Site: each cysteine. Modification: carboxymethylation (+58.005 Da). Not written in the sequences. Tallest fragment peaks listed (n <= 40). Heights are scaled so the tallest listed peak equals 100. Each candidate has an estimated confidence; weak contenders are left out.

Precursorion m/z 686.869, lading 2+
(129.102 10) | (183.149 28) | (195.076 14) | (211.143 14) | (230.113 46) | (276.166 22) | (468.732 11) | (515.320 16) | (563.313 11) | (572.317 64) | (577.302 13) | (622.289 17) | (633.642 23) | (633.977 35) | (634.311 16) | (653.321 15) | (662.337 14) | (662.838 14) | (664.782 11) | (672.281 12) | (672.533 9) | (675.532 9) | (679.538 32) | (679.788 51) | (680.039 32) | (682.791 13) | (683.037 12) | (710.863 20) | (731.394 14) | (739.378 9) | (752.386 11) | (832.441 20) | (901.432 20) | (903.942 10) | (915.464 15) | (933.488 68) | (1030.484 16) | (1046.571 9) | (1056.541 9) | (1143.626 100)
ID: TQPITTSEPTAVK (secure)
Modified residues: none
Molecular formula: C59H101N15O22
Matched intensity: 45%
Bonds covered: 6 of 12
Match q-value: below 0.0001
Precursor neutral mass: 1371.723 Da
Residues whose order the peaks leave open: T1-Q2, S7-E8, P9-K13
Identified fragments: 515.320 [y5], 731.394 [y7], 832.441 [y8], 933.488 [y9], 1046.571 [y10], 1143.626 [y11], 572.317 [y11^2], 230.113 [b2], 129.102 [y1-H2O], 563.313 [y11-H2O^2], 183.149 [int(PI-CO)], 211.143 [int(PI)]

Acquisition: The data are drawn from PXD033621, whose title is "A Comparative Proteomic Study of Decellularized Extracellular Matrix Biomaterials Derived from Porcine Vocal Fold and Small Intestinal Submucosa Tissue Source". Sample from Sus scrofa. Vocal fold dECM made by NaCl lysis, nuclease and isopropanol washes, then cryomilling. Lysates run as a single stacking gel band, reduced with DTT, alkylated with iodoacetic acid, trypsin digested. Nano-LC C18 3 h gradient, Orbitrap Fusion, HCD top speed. Digestion enzyme: trypsin. Data were collected on Orbitrap Fusion.